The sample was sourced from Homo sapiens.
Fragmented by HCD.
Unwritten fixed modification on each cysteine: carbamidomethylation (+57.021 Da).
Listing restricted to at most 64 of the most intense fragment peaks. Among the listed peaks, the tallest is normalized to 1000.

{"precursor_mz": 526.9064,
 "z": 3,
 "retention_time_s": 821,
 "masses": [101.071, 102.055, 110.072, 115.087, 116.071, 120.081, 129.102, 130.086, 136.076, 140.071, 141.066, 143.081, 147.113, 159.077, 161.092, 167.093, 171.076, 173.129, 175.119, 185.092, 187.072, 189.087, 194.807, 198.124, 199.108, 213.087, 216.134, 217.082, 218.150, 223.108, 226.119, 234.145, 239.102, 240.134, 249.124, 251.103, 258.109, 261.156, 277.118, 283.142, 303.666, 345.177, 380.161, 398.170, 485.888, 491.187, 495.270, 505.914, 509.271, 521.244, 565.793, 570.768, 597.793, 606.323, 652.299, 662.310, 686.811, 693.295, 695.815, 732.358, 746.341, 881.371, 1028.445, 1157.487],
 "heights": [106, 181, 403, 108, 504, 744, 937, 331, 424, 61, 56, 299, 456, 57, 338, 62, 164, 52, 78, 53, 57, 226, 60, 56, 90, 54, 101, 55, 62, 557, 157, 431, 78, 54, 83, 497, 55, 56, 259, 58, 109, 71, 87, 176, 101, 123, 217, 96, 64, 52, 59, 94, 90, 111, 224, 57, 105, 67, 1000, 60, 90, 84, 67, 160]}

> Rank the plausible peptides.
  STSYNRGDSTFESK | confident

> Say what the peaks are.
102.055: immonium E, 120.081: immonium F, 129.102: y1-H2O, 130.086: y1-NH3, 136.076: immonium Y, 147.113: y1, 161.092: a2, 171.076: b2-H2O, 189.087: b2, 216.134: y2-H2O, 217.082: int ES, 223.108: int SY-CO, 234.145: y2, 249.124: int TF, 251.103: int SY, 258.109: b3-H2O, 277.118: int FE, 345.177: y3-H2O, 521.244: int SYNR, 570.768: y10++, 652.299: y11++, 686.811: y12-H2O++, 695.815: y12++, 746.341: y13++, 881.371: b8